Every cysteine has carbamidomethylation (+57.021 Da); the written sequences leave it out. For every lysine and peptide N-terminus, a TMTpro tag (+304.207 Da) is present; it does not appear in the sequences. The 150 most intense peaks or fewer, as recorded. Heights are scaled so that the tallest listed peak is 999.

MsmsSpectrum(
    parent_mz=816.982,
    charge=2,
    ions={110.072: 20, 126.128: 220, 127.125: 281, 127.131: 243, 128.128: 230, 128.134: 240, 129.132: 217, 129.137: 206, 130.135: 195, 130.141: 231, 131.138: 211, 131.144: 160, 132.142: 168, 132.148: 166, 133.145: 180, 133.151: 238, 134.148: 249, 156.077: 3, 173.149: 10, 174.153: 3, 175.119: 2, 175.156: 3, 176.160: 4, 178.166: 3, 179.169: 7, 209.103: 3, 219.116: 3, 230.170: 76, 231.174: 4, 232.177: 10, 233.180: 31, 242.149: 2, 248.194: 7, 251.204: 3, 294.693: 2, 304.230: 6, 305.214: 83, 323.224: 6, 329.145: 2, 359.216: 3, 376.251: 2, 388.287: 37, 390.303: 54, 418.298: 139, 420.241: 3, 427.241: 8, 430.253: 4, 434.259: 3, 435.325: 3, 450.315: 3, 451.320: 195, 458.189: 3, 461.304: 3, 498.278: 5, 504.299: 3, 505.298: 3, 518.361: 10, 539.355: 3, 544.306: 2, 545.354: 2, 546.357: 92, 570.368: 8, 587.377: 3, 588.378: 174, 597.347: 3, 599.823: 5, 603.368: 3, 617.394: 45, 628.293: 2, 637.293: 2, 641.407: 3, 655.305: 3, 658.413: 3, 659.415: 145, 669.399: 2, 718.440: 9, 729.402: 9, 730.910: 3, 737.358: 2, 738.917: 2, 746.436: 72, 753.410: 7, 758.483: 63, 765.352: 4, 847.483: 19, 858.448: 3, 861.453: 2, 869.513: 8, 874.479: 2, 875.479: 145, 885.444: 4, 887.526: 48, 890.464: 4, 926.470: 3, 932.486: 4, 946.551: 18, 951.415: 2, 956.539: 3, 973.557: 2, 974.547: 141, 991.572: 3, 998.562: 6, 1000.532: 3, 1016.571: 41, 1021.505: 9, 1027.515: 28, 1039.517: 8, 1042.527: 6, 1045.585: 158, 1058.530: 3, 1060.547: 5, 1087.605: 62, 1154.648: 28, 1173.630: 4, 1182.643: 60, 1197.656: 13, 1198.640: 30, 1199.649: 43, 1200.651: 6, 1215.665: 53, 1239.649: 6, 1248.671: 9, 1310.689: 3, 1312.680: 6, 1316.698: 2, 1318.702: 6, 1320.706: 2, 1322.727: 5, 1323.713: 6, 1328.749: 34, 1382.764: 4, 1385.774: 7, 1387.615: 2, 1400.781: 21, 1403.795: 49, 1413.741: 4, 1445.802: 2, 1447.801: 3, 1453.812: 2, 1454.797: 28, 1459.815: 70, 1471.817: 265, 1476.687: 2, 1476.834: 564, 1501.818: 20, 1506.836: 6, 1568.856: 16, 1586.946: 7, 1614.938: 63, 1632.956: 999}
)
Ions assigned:
110.072,H immonium
126.128,reporter
127.125,reporter
127.131,reporter
128.128,reporter
128.134,reporter
129.132,reporter
129.137,reporter
130.135,reporter
130.141,reporter
131.138,reporter
131.144,reporter
132.142,reporter
132.148,reporter
133.145,reporter
133.151,reporter
134.148,reporter
209.103,int. AH
305.214,cleaved tag
329.145,int. QAE
390.303,a1
418.298,b1
451.320,y1
458.189,int. QAEE
518.361,a2
544.306,y7(2+)
546.357,b2
570.368,y2-H2O
588.378,y2
599.823,y8-NH3(2+)
617.394,b3
641.407,y3-H2O
659.415,y3
718.440,a4
746.436,b4
758.483,y4
847.483,a5
858.448,b5-NH3
869.513,y5-H2O
875.479,b5
887.526,y5
946.551,a6
956.539,b6-H2O
974.547,b6
998.562,y6-H2O
1016.571,y6
1045.585,b7
1087.605,y7
1154.648,a8
1182.643,b8
1197.656,y8-H2O
1198.640,y8-NH3
1199.649,y8-NH3 iso1
1200.651,y8-NH3 iso2
1215.665,y8
1632.956,precursor
Putative peptide: LQAEEVAHK
Assignment confidence: very strong, 99%
Elemental formula: C60[13C]14H123N15[15N]4O21
Matched intensity: 80%
Bonds covered: 8 of 8
Observed mass: 1631.949 Da
Residues the ladder does not order: none

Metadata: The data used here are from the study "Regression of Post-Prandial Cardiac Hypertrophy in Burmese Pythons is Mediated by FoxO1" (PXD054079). The biological source of the sample is Python bivittatus. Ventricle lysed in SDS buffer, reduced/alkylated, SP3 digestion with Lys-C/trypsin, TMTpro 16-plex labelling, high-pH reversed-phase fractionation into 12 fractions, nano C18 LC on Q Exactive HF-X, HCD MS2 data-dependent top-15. Conditions of this sample: material: heart ventricle tissue; mixed: pooled feeding timepoints (TMT multiplex). Digestion of the proteins employed trypsin. Instrument: Q Exactive HF-X. Note that fragments of known charge are reported as if singly charged.